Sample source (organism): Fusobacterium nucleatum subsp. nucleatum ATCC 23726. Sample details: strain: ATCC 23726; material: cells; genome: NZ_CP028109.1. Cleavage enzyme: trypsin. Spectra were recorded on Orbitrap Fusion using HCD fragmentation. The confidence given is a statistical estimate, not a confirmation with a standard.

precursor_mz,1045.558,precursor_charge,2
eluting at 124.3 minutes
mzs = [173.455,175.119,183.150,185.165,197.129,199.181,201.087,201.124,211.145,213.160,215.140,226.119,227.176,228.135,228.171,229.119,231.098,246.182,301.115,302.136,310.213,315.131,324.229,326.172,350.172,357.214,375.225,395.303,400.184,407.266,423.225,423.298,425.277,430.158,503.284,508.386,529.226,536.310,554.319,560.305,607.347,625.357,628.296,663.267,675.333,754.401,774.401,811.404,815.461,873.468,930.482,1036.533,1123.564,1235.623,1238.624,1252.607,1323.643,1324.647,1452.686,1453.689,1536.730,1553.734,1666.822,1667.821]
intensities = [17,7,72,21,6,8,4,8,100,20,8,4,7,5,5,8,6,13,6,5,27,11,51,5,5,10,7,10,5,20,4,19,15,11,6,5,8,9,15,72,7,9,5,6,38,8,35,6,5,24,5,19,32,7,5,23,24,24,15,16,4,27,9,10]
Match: VLPLLTEAQSYTVN[+0.9840]GQEVK
How sure: 0.99
Close rivals: -
Monoisotopic mass: 2089.0943 Da; Explained intensity: 47%; Cleavages seen: 11 of 18; Protein match: Uncharacterized protein (DNF10_00705, A0A323TZS4); Species: Fusobacterium nucleatum; Measured neutral mass: 2089.101 Da
Annotation:
m/z 185.165: a2
m/z 213.160: b2
m/z 228.171: y2-H2O
m/z 246.182: y2
m/z 301.115: internal N[+0.9840]GQ
m/z 302.136: internal TEA
m/z 310.213: b3
m/z 315.131: internal GQE
m/z 324.229: internal LPL
m/z 357.214: y3-H2O
m/z 375.225: y3
m/z 395.303: a4
m/z 400.184: internal VN[+0.9840]GQ
m/z 423.298: b4
m/z 425.277: internal PLLT
m/z 430.158: internal N[+0.9840]GQE
m/z 503.284: y4
m/z 554.319: internal PLLTE
m/z 560.305: y5
m/z 625.357: internal PLLTEA
m/z 675.333: y6
m/z 774.401: y7
m/z 930.482: y17-H2O++
m/z 1324.647: y12
m/z 1453.689: y13
m/z 1536.730: y14-H2O
m/z 1667.821: y15